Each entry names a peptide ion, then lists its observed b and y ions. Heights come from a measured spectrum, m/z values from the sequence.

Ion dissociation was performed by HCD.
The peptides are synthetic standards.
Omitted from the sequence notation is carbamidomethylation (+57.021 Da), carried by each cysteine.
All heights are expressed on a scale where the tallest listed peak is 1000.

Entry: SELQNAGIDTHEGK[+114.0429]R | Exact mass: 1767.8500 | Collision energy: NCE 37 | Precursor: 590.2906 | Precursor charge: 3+
No.  m/e  height  Annotation
1  1311.640  150  y(11)
2  1197.597  140  y(10)
3  1126.560  360  y(9)
4  1069.538  110  y(8)
5  956.454  780  y(7)
6  841.427  580  y(6)
7  776.895  40  y(13)^2
8  740.380  480  y(5)
9  656.324  180  y(11)^2
10  648.297  40  b(12)^2
11  603.321  640  y(4)
12  599.302  260  y(10)^2
13  563.784  360  y(9)^2
14  535.273  100  y(8)^2
15  478.731  200  y(7)^2
16  474.278  580  y(3)
17  421.217  300  y(6)^2
18  417.257  60  y(2)
19  370.694  260  y(5)^2
20  330.166  110  b(3)
21  217.082  1000  b(2)
22  175.119  200  y(1)

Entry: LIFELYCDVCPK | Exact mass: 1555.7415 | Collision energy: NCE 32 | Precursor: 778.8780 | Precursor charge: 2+
No.  m/e  height  Annotation
1  1443.665  20  y(11)
2  1330.581  620  y(10)
3  1183.512  340  y(9)
4  1054.470  650  y(8)
5  941.386  1000  y(7)
6  778.322  660  y(6)
7  665.794  20  y(10)^2
8  618.292  240  y(5)
9  616.370  40  b(5)
10  527.738  20  y(8)^2
11  503.265  450  y(4)
12  471.196  50  y(7)^2
13  404.196  630  y(3)
14  374.244  180  b(3)
15  244.166  460  y(2)
16  227.175  770  b(2)
17  147.113  70  y(1)

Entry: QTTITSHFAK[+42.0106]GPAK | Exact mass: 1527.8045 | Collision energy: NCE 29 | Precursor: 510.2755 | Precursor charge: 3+
No.  m/e  height  Annotation
1  1085.574  50  y(10)
2  987.489  10  b(9)
3  984.526  30  y(9)
4  897.494  60  y(8)
5  760.435  370  y(7)
6  700.880  110  y(13)^2
7  691.857  20  b(13)^2
8  650.356  370  y(12)^2
9  613.367  250  y(6)
10  599.833  270  y(11)^2
11  543.291  1000  y(10)^2
12  542.330  90  y(5)
13  492.767  210  y(9)^2
14  449.251  350  y(8)^2
15  380.721  40  y(7)^2
16  372.224  110  y(4)
17  315.203  40  y(3)
18  230.114  40  b(2)
19  147.113  70  y(1)

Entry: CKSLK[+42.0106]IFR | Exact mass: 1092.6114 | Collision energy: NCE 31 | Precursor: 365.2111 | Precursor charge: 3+
No.  m/e  height  Annotation
1  805.493  40  y(6)
2  605.377  210  y(4)
3  489.249  210  b(4)
4  435.271  1000  y(3)
5  376.165  210  b(3)
6  322.187  820  y(2)
7  289.133  220  b(2)
8  175.119  510  y(1)

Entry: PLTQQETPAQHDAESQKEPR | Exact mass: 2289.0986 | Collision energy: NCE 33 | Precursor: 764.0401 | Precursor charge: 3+
No.  m/e  height  Annotation
1  1492.714  130  y(13)
2  1395.661  40  y(12)
3  1324.624  40  y(11)
4  1196.565  310  y(10)
5  1097.030  200  y(19)^2
6  1094.548  70  b(10)
7  1059.506  480  y(9)
8  1040.488  980  y(18)^2
9  1009.974  160  b(18)^2
10  989.964  210  y(17)^2
11  966.489  50  b(9)
12  944.480  470  y(8)
13  925.935  400  y(16)^2
14  873.442  180  y(7)
15  861.906  370  y(15)^2
16  798.399  300  b(7)
17  797.384  570  y(14)^2
18  773.860  50  b(14)^2
19  746.861  1000  y(13)^2
20  744.400  290  y(6)
21  698.334  100  y(12)^2
22  697.352  130  b(6)
23  673.820  120  b(12)^2
24  662.816  90  y(11)^2
25  657.368  80  y(5)
26  616.307  50  b(11)^2
27  598.786  340  y(10)^2
28  568.309  120  b(5)
29  530.257  40  y(9)^2
30  529.309  90  y(4)
31  472.743  30  y(8)^2
32  440.250  160  b(4)
33  401.214  120  y(3)
34  372.704  20  y(6)^2
35  312.192  340  b(3)
36  272.172  960  y(2)
37  211.144  660  b(2)
38  175.119  70  y(1)

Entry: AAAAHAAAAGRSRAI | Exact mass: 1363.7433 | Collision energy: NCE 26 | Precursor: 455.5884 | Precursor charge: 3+
No.  m/e  height  Annotation
1  647.360  102  y(14)^2
2  611.842  943  y(13)^2
3  576.323  546  y(12)^2
4  540.805  1000  y(11)^2
5  493.252  45  b(6)
6  472.275  716  y(10)^2
7  436.757  205  y(9)^2
8  422.215  114  b(5)
9  401.238  23  y(8)^2
10  285.156  80  b(4)
11  214.119  273  b(3)
12  143.081  261  b(2)

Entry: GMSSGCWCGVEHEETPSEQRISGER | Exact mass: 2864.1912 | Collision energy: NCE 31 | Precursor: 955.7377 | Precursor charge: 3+
No.  m/e  height  Annotation
1  1339.072  210  y(23)^2
2  1295.556  140  y(22)^2
3  1253.015  190  b(22)^2
4  1252.040  430  y(21)^2
5  1223.529  190  y(20)^2
6  1143.514  560  y(19)^2
7  1050.474  800  y(18)^2
8  970.459  1000  y(17)^2
9  941.948  190  y(16)^2
10  892.414  720  y(15)^2
11  845.459  110  y(7)
12  827.893  460  y(14)^2
13  759.363  270  y(13)^2
14  694.842  130  y(12)^2
15  630.321  320  y(11)^2
16  579.797  290  y(10)^2
17  423.233  170  y(7)^2
18  276.101  90  b(3)
19  189.069  90  b(2)
20  175.119  270  y(1)

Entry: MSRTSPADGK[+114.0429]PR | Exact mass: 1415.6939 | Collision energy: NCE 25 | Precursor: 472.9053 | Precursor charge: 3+
No.  m/e  height  Annotation
1  903.399  50  b(9)
2  854.448  40  y(7)
3  846.377  190  b(8)
4  757.395  270  y(6)
5  731.350  260  b(7)
6  686.358  1000  y(5)
7  643.334  410  y(11)^2
8  599.818  40  y(10)^2
9  573.272  270  b(10)^2
10  571.331  580  y(4)
11  563.261  590  b(5)
12  514.310  90  y(3)
13  476.229  30  b(4)
14  452.203  10  b(9)^2
15  427.728  260  y(7)^2
16  423.692  200  b(8)^2
17  375.181  20  b(3)
18  366.179  210  b(7)^2
19  343.683  160  y(5)^2
20  330.660  430  b(6)^2
21  286.169  150  y(4)^2
22  282.134  60  b(5)^2
23  272.172  760  y(2)
24  257.658  30  y(3)^2
25  175.119  30  y(1)

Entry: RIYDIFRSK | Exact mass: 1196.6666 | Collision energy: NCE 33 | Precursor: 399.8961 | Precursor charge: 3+
No.  m/e  height  Annotation
1  808.435  10  b(6)
2  765.425  80  y(6)
3  661.367  60  b(5)
4  650.398  130  y(5)
5  548.283  1000  b(4)
6  537.314  750  y(4)
7  526.288  30  b(8)^2
8  521.290  40  y(8)^2
9  482.772  40  b(7)^2
10  433.256  230  b(3)
11  390.246  120  y(3)
12  325.703  50  y(5)^2
13  270.192  260  b(2)
14  269.161  40  y(4)^2
15  234.145  40  y(2)
16  147.113  30  y(1)

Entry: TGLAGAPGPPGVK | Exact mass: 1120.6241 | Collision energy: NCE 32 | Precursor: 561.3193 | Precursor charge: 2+
No.  m/e  height  Annotation
1  963.562  10  y(11)
2  850.478  380  y(10)
3  779.441  420  y(9)
4  722.420  90  y(8)
5  651.382  1000  y(7)
6  554.330  80  y(6)
7  497.308  180  y(5)
8  471.256  40  b(6)
9  400.255  20  y(4)
10  400.219  30  b(5)
11  343.198  50  b(4)
12  326.195  100  y(7)^2
13  272.160  250  b(3)
14  159.076  90  b(2)